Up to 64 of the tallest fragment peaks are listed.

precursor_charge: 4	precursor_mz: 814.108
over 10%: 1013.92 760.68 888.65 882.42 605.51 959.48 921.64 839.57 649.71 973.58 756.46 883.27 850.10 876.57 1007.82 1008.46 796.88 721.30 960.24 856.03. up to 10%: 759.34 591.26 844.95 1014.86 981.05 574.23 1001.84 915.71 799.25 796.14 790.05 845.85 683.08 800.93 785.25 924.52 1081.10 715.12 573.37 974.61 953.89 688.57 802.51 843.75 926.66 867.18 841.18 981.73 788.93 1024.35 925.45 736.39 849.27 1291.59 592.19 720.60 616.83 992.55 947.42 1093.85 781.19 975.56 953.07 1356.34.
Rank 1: TLYNVEEEDNTPSTHFS(ph)PPSSPSM(ox)VVHR
Reliability: more likely than not
Other contenders: none
Observed mass: 3252.403 Da
Fragment annotation:
573.37,b5-H2O
591.26,b5
592.19,b5 13C
605.51,y11 2+
721.30,y19 3+
759.34,y20 3+
839.57,y22-H2O 3+
849.27,b7
856.03,y23-H3PO4 3+
888.65,y23 3+
921.64,y24 3+
924.52,y17-H3PO4 2+
959.48,y25 3+
973.58,y17 2+
1013.92,y26 3+ or b17-H2O 2+
1081.10,y19 2+

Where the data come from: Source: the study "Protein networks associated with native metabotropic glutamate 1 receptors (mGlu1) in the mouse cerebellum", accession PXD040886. Source organism: Mus musculus. Peptides were produced with trypsin as the protease. Tandem mass spectra were obtained on LTQ Orbitrap by means of CID fragmentation. The fragment scans are low resolution (about ±0.5 m/z).